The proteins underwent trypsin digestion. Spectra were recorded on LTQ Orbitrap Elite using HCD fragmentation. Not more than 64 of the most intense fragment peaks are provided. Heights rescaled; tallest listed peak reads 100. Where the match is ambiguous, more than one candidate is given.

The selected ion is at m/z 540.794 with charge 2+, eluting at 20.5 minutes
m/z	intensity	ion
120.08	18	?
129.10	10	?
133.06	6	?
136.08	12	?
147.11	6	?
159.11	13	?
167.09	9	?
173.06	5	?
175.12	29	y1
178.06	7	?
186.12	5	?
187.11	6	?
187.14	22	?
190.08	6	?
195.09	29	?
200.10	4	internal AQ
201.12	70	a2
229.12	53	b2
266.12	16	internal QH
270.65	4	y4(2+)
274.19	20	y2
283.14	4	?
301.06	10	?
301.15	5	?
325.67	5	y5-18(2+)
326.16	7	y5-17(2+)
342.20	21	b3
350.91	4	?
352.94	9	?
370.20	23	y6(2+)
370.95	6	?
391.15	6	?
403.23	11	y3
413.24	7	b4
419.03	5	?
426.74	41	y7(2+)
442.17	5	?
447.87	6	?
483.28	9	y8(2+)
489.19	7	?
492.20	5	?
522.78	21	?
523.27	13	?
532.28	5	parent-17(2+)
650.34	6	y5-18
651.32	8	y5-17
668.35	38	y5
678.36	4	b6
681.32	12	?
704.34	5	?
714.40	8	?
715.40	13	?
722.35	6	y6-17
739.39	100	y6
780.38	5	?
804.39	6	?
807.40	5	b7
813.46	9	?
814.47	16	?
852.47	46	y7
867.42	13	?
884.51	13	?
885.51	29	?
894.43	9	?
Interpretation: DLLAQHEVR
Confidence: very strong, 99%
Modified residues: none; Calculated mass: 1079.5724 Da; Backbone bonds with an ion: 8 of 8; Neutral mass: 1079.573 Da; Stretches of unproven order: none